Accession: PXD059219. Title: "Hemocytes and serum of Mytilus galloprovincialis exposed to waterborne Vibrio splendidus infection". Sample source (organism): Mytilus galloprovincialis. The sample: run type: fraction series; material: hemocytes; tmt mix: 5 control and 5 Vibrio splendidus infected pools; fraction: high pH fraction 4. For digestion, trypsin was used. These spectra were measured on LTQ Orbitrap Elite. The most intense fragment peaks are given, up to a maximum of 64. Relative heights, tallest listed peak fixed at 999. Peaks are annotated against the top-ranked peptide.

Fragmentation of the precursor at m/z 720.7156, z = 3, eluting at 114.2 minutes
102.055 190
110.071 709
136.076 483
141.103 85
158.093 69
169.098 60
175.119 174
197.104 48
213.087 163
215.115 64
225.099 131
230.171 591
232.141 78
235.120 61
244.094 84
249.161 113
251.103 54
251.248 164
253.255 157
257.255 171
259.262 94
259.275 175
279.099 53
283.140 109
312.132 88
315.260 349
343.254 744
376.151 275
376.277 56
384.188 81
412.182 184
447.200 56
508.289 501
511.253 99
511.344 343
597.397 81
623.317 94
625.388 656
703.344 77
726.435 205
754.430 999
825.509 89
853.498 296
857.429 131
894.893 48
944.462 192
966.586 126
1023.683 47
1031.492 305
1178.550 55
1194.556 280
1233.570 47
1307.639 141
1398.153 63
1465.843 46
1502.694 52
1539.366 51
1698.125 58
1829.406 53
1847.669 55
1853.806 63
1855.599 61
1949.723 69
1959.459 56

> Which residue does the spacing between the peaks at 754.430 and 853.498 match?
The two peaks differ by 99.068; this matches valine (V), residue mass 99.068.

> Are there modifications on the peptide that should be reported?
Yes, list a TMT 6/10/11-plex tag on the N-terminus.

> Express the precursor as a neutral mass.
Evaluating 3 × (m/z − 1.00728) gives 2159.125 Da.

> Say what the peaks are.
- y1, 175.119
- y2, 232.141
- y4, 508.289
- y5, 623.317
- y7, 857.429
- y8, 944.462
- y9, 1031.492
- y10, 1194.556
- y11, 1307.639
- b1, 343.254
- b3, 511.344
- b4, 625.388
- b5, 754.430
- b6, 853.498
- b7, 966.586
- y1-NH3, 158.093
- y2-NH3, 215.115
- y6-NH3, 703.344
- a1, 315.260
- a4, 597.397
- a5, 726.435
- a6, 825.509
- PA-CO internal, 141.103
- PA internal, 169.098
- SH-CO internal, 197.104
- PD internal, 213.087
- SH internal, 225.099
- HP internal, 235.120
- NE internal, 244.094
- YS internal, 251.103
- DY internal, 279.099
- PAN internal, 283.140
- SSH internal, 312.132
- PDY internal, 376.151
- PANE internal, 412.182
- PANEV internal, 511.253
- E immonium, 102.055
- H immonium, 110.071
- Y immonium, 136.076
- whole tag, 230.171

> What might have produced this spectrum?
  [+229.1629]-IPANEVLYSSHPDYIGR (99%)

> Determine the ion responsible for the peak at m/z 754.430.
The peak at m/z 754.430 is assigned to b5, which represents the first 5 residues (IPANE), charge 1+.

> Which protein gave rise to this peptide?
C2 domain-containing protein (MGAL_10B067015, A0A8B6FZ76), residues 192 to 208; the same sequence is also encoded elsewhere (other genes: 2).

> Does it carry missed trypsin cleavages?
Missed cleavages: none.